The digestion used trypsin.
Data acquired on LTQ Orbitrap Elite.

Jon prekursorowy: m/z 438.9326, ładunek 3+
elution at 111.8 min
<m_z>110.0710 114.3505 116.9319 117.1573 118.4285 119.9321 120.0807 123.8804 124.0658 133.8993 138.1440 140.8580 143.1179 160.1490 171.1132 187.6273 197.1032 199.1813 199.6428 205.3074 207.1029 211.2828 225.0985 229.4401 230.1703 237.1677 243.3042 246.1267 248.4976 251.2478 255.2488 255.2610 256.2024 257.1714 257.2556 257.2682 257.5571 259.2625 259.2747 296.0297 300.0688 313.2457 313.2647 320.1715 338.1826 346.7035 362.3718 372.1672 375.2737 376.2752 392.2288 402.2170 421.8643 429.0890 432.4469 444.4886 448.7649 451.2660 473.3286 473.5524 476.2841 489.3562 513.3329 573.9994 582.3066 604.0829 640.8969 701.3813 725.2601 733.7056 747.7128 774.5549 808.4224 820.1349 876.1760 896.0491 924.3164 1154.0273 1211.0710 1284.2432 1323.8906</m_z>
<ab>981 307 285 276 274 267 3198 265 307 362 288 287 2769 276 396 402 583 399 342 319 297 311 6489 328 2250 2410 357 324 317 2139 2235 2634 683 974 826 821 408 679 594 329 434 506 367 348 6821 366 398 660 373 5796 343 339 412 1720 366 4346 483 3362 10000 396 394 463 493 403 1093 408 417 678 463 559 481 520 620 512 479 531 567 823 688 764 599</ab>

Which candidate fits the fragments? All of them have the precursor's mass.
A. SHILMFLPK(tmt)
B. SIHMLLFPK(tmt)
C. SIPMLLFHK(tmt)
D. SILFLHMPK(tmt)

SHILMFLPK(tmt), option A. The number of matched b and y ions is 7 for A, 5 for B, 3 for C and 3 for D.

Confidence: secure, 99%
Ion assignments: 376.2752 y1, 473.3286 y2, 237.1677 y2^2, 225.0985 b2, 338.1826 b3, 451.2660 b4, 582.3066 b5, 320.1715 b3-18, 197.1032 a2, 110.0710 imm H, 120.0807 imm F, 230.1703 tag ion